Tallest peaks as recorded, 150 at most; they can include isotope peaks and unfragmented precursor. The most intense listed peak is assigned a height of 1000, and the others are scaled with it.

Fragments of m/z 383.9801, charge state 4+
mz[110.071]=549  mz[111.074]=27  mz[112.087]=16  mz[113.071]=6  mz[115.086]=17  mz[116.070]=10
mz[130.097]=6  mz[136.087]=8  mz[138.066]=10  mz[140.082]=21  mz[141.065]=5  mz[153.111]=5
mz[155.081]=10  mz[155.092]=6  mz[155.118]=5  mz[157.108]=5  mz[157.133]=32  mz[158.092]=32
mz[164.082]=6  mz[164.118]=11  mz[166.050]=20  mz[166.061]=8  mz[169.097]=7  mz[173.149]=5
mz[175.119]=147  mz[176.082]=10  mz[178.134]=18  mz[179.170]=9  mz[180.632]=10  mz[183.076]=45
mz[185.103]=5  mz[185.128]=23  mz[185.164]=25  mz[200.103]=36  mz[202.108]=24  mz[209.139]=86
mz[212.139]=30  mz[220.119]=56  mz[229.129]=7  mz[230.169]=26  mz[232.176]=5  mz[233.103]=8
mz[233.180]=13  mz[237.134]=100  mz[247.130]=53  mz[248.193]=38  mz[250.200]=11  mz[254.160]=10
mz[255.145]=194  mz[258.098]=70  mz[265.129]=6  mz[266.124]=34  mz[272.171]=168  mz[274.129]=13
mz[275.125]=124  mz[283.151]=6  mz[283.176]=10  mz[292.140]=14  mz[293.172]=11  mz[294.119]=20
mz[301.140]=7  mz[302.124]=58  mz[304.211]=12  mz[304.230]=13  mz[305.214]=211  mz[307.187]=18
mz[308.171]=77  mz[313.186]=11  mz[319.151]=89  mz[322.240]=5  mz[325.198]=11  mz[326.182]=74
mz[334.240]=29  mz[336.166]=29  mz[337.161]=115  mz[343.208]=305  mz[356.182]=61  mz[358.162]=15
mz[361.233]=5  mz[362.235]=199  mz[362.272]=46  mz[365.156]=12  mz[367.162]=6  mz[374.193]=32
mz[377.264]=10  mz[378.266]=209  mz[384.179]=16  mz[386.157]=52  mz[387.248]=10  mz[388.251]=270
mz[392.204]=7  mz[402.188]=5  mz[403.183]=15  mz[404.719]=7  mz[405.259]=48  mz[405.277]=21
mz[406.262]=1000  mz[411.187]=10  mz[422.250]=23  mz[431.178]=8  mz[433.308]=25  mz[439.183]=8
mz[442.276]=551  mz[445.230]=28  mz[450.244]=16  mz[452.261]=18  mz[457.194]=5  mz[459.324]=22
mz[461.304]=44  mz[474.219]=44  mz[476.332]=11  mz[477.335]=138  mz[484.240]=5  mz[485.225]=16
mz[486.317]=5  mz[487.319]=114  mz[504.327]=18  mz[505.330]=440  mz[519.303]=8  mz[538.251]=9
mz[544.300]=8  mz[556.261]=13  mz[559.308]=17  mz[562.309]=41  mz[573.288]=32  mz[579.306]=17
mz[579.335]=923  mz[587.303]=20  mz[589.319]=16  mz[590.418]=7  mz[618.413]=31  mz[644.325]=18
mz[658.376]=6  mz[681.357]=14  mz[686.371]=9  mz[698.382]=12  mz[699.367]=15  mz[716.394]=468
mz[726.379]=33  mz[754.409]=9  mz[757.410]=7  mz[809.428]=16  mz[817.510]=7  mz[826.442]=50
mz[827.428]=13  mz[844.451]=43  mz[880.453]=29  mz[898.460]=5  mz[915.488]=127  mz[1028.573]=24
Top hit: [TMTpro]-TVIAQHHVAPR, 0.99
Mods: a TMTpro tag on the N-terminus | Calculated mass: 1531.8908 Da | Error: +0.3 ppm | Matched intensity: 75% | From protein: F-box only protein 50 (Nccrp1, G3X9C2) | Location: 198-208 | Organism: Mus musculus | Precursor neutral mass: 1531.891 Da
Fragment assignments: 110.071 imm(H), 111.074 imm(H) M+1, 112.087 imm(R-NH3), 157.108 y1-H2O+, 157.133 internal IA-CO, 158.092 y1-NH3+, 169.097 internal AP, 175.119 y1+, 185.128 internal IA, 200.103 internal AQ, 209.139 internal HV-CO, 237.134 internal HV, 247.130 internal HH-CO, 254.160 y2-H2O+, 255.145 y2-NH3+, 266.124 internal QH, 272.171 y2+, 275.125 internal HH, 305.214 tag ion, 308.171 internal HVA, 313.186 internal IAQ, 325.198 y3-H2O+, 326.182 y3-NH3+, 337.161 internal AQH, 343.208 y3+, 374.193 internal HHV, 378.266 a1+, 403.183 internal QHH, 406.262 b1+, 442.276 y4+, 445.230 internal HHVA, 450.244 internal IAQH, 474.219 internal AQHH, 477.335 a2+, 487.319 b2-H2O+, 505.330 b2+, 562.309 y5-NH3+, 579.335 y5+, 590.418 a3+, 618.413 b3+, 699.367 y6-NH3+, 716.394 y6+, 817.510 b5+, 827.428 y7-NH3+, 844.451 y7+, 898.460 y8-NH3+, 915.488 y8+, 1028.573 y9+

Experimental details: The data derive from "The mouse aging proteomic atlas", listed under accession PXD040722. Sample source (organism): Mus musculus. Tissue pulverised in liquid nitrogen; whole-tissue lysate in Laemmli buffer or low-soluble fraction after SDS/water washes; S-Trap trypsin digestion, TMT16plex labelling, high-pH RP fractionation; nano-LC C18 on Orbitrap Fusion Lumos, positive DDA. Conditions of this sample: strain: C57BL/6J; genotype: wild type; mixed in run: ages 6, 15, 24 and 30 months. Proteolytic enzyme: trypsin. The measurements were made on Orbitrap Fusion Lumos.